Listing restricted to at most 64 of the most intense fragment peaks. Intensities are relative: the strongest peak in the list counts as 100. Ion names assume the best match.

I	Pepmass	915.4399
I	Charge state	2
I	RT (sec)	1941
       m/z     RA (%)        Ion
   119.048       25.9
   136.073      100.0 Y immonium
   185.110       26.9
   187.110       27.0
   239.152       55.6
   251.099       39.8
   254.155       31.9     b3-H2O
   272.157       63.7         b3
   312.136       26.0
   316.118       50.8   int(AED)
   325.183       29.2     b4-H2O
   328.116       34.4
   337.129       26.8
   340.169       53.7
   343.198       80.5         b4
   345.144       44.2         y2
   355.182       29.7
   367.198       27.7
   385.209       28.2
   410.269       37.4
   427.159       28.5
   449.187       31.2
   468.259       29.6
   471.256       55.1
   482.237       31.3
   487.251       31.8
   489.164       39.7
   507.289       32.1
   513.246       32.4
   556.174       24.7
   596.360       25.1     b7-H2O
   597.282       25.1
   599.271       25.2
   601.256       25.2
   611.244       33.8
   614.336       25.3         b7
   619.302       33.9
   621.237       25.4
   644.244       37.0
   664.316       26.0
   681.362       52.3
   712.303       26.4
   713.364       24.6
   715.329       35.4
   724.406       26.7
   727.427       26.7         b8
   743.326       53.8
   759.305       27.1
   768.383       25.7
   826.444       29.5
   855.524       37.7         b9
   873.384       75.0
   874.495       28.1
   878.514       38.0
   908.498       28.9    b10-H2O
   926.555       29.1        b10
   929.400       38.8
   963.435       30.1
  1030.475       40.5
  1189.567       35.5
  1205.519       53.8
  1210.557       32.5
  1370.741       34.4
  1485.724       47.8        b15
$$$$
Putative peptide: ASLAITGLQAEDEADYY (90%)
Molecular formula: C80H120N18O31
Monoisotopic mass: 1828.8367 Da
Precursor error: +15.6 ppm
Explained intensity: 27%
Species: Homo sapiens
Neutral mass: 1828.865 Da

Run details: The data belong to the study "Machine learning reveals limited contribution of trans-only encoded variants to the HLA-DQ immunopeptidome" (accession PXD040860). Organism of origin: Homo sapiens. Recorded for this sample: run type: fraction series; strain: IHW09023; material: HLA-homozygous B lymphoblastoid cells; medium: RPMI with 15% fetal bovine serum and sodium pyruvate; extract: HLA-DQ-bound peptides (SPVL3 antibody affinity eluate); fraction: RP-HPLC fraction 23. The peptides were analyzed without enzymatic digestion. For these measurements the instrument was TripleTOF 5600.